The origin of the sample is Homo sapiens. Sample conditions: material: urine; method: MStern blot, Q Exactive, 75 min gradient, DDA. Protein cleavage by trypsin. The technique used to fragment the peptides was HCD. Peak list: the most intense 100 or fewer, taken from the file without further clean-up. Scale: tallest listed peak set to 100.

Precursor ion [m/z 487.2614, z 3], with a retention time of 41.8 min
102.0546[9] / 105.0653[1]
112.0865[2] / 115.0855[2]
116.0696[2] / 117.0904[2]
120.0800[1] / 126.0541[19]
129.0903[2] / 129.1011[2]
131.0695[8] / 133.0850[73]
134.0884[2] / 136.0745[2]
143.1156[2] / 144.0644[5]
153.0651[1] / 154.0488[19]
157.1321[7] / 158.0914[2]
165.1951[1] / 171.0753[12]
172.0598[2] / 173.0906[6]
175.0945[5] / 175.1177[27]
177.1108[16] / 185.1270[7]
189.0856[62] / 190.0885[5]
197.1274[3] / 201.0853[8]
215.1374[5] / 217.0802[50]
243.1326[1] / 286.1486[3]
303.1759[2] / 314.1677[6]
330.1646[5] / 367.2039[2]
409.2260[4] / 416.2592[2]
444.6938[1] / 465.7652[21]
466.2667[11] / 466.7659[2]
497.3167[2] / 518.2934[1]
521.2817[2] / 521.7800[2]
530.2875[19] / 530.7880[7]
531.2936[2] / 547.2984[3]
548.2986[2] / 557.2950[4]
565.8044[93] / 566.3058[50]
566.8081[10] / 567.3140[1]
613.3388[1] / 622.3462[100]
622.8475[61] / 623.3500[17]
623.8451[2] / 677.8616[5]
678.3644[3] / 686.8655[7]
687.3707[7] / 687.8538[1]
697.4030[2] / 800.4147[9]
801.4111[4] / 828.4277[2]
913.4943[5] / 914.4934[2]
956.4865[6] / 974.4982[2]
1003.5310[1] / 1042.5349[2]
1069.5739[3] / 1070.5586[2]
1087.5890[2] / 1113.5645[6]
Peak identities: [(175.1177, "y(1) +R"), (303.1759, "y(2) +Q"), (416.2592, "y(3) +I"), (547.2984, "y(4) +M"), (409.2260, "y(6)++ +NR"), (465.7652, "y(7)++ +L"), (530.2875, "y(8)++ +E"), (565.8044, "y(9)++ +A"), (622.3462, "y(10)++ +I"), (686.8655, "y(11)++ +E"), (217.0802, "b(2) +SE"), (330.1646, "b(3) +I"), (158.0914, "y(1)-NH3"), (286.1486, "y(2)-NH3"), (800.4147, "y(6)-NH3"), (913.4943, "y(7)-NH3"), (1042.5349, "y(8)-NH3"), (521.2817, "y(8)-H2O++"), (557.2950, "y(9)-NH3++"), (613.3388, "y(10)-H2O++"), (677.8616, "y(11)-H2O++"), (189.0856, "a(2)"), (157.1321, "internal-IA-CO"), (173.0906, "internal-AE-CO"), (185.1270, "internal-IA"), (201.0853, "internal-AE"), (215.1374, "internal-EI-CO"), (243.1326, "internal-EI"), (314.1677, "internal-EIA"), (102.0546, "Imm-E"), (112.0865, "Imm-R-NH3"), (190.0885, "a(2) isotope"), (466.2667, "y(7)++ isotope"), (466.7659, "y(7)++ 2nd isotope"), (521.7800, "y(8)-H2O++ isotope"), (530.7880, "y(8)++ isotope"), (531.2936, "y(8)++ 2nd isotope"), (566.3058, "y(9)++ isotope"), (566.8081, "y(9)++ 2nd isotope"), (567.3140, "y(9)++ 3rd isotope"), (622.8475, "y(10)++ isotope"), (623.3500, "y(10)++ 2nd isotope"), (678.3644, "y(11)-H2O++ isotope"), (687.3707, "y(11)++ isotope"), (801.4111, "y(6)-NH3 isotope"), (914.4934, "y(7)-NH3 isotope")]
Peptide call: SEIAELNRMIQR, almost certain, 99%
Molecular formula: C60H106N20O20S
Protein match: Keratin, type II cytoskeletal 4 (KRT4, P19013)
Position in protein: 353-364
Taxon: Homo sapiens
Precursor neutral mass: 1458.762 Da